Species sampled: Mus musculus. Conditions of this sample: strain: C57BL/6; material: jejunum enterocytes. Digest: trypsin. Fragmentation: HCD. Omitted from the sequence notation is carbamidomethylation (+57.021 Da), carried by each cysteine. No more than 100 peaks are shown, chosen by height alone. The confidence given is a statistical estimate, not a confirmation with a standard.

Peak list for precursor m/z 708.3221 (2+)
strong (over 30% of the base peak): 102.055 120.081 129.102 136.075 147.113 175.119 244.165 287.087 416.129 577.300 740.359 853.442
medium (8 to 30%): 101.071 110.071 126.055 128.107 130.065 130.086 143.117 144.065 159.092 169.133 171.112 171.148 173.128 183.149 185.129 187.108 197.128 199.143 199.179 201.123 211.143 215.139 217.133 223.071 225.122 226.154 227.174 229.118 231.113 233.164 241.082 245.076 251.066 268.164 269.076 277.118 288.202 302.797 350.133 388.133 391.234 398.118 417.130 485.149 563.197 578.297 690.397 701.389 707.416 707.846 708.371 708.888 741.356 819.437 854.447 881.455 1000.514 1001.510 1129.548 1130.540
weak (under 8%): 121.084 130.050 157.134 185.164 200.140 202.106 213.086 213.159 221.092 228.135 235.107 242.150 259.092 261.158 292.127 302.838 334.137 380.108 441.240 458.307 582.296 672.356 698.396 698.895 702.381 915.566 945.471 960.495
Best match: [+42.0106]-EDEFLYGEFPK
Match confidence: fairly confident, 85%
Other possibilities: none of these (doubtful, 15%)
Modified residues: acetylation on the N-terminus | Calculated mass: 1414.6293 Da | Precursor mass error: +0.3 ppm | Intensity explained: 55% | Cleavages seen: 8 of 10 | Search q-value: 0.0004 | Protein: Lactase/phlorizin hydrolase (Lct, F8VPT3)
Assignments:
ion	m/z
immonium E	102.055
immonium F	120.081
immonium F isotope	121.084
y(1)-H2O	129.102
y(1)-NH3	130.086
immonium Y	136.075
a(1)	144.065
y(1)	147.113
YG internal	221.092
y(2)-H2O	226.154
FL-CO internal	233.164
y(2)	244.165
DE internal	245.076
a(2)	259.092
FL internal	261.158
b(2)-H2O	269.076
EF internal	277.118
b(2)	287.087
GEF internal	334.137
YGE internal	350.133
a(3)	388.133
y(3)	391.234
b(3)-H2O	398.118
b(3)	416.129
b(3) isotope	417.130
b(4)	563.197
y(5)	577.300
y(6)	740.359
y(6) isotope	741.356
y(7)	853.442
y(7) isotope	854.447
y(8)	1000.514
y(8) isotope	1001.510
y(9)	1129.548